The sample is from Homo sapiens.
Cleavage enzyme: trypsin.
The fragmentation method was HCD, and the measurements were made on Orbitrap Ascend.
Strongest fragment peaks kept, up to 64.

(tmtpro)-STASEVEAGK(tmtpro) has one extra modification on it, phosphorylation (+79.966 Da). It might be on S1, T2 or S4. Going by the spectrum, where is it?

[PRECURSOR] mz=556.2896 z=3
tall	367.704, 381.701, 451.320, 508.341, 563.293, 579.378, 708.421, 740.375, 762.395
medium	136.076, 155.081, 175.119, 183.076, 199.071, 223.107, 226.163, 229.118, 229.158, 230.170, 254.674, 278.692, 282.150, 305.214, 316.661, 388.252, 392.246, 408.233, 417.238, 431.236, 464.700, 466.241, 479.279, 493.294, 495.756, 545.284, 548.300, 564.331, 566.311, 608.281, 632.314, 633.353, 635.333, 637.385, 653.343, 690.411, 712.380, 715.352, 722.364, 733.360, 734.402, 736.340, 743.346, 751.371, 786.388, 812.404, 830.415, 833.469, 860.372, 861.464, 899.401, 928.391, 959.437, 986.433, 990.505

The modification lies on S4, hence (tmtpro)-STAS(ph)EVEAGK(tmtpro). S4 accounts for b2 at 493.294 and b3 at 564.331, which T2 cannot do. b1 at 392.246, b2 at 493.294 and b3 at 564.331 can be explained by S4 but not by S1.

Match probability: 99%
Explained peaks: 451.320: y1; 226.163: y1^2; 508.341: y2; 254.674: y2^2; 579.378: y3; 708.421: y4; 392.246: b1; 493.294: b2; 564.331: b3; 860.372: b5; 959.437: b6; 690.411: y4-H2O; 633.353: b4-H3PO4; 762.395: b5-H3PO4; 861.464: b6-H3PO4; 990.505: b7-H3PO4; 229.118: int(EV); 305.214: whole tag